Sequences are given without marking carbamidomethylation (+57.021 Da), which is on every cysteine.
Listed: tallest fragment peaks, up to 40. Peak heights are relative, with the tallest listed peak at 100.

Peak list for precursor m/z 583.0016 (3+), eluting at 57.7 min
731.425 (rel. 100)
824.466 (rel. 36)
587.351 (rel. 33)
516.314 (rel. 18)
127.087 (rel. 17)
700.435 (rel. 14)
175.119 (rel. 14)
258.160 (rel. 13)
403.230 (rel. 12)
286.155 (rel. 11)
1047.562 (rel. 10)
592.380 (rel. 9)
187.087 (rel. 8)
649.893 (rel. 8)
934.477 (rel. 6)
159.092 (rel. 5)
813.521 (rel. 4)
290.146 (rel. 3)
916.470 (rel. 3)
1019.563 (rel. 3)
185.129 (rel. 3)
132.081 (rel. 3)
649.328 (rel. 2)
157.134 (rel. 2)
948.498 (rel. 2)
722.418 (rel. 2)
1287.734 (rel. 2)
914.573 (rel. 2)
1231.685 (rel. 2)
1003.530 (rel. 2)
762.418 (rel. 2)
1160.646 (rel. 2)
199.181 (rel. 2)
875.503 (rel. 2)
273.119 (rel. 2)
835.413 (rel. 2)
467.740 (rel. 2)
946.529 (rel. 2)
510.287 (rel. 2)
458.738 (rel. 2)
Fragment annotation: y1 +R = 175.12; y2 +D = 290.15; y3 +L = 403.23; y4 +L = 516.31; y5 +A = 587.35; y6 +L = 700.44; y7 +L = 813.52; y8 +T = 914.57; y10 2+ +RL = 592.38; y11 2+ +D = 649.89; y12 2+ +Y = 731.43; y13 2+ +W = 824.47; b2 +VW = 286.16; b7 = 934.48; b7 2+ = 467.74; b8 +L = 1047.56; b9 +L = 1160.65; b10 +A = 1231.69; y2-NH3 = 273.12; y12-H2O 2+ = 722.42; b7-H2O = 916.47; b7-H2O 2+ = 458.74; a2 = 258.16; a8 = 1019.56; LA-CO internal = 157.13; LA internal = 185.13; imm. W = 159.09
Peptide: VWYDRLTLLALLDR
ID confidence: very strong
PTMs: none; Elemental formula: C82H131N21O21; Monoisotopic mass: 1745.9828 Da; Share of listed intensity explained: 87%; Backbone bonds with an ion: 12 of 13; Observed mass: 1745.983 Da; Order not shown by the fragments: R5-L6

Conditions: The sample: run type: standard. MS2 fragmentation method: HCD. The sample consists of synthetic peptides.